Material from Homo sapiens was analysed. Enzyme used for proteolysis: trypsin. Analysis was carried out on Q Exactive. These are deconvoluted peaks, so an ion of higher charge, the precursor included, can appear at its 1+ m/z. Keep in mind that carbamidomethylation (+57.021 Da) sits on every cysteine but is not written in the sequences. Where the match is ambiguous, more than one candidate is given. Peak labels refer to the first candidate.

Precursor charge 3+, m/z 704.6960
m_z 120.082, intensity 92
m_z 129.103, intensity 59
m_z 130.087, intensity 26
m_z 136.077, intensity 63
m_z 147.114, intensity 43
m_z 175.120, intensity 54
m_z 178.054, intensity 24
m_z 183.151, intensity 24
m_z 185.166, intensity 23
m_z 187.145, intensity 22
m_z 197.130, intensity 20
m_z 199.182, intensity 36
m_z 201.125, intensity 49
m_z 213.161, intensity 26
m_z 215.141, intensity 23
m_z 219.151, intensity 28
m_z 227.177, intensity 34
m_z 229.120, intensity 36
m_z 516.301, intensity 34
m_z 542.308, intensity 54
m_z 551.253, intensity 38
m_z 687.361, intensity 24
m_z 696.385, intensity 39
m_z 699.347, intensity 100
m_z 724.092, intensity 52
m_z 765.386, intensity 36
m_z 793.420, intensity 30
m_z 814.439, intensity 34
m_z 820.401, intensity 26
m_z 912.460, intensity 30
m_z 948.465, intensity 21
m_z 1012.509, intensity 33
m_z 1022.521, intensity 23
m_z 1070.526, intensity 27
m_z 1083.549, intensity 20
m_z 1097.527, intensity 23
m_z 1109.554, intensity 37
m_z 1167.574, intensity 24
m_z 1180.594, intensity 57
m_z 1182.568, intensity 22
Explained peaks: 120.082 [immonium F], 129.103 [y(1)-H2O], 130.087 [y(1)-NH3], 147.114 [y(1)], 551.253 [y(5)], 765.386 [y(7)], 912.460 [y(8)], 1070.526 [y(10)], 1167.574 [y(11)]
Top candidate: PTHKPIAEAPSAFTLGSEMK - probable, 90%
PTMs: none | Chemical formula: C94H150N24O29S | Monoisotopic mass: 2111.0721 Da | Precursor mass error: -2.8 ppm | Intensity explained: 25% | Cleavages seen: 6 of 19 | Species: Homo sapiens | Measured neutral mass: 2111.066 Da | Residues the ladder does not order: P1-A9, S11-A12, T14-L15, G16-M19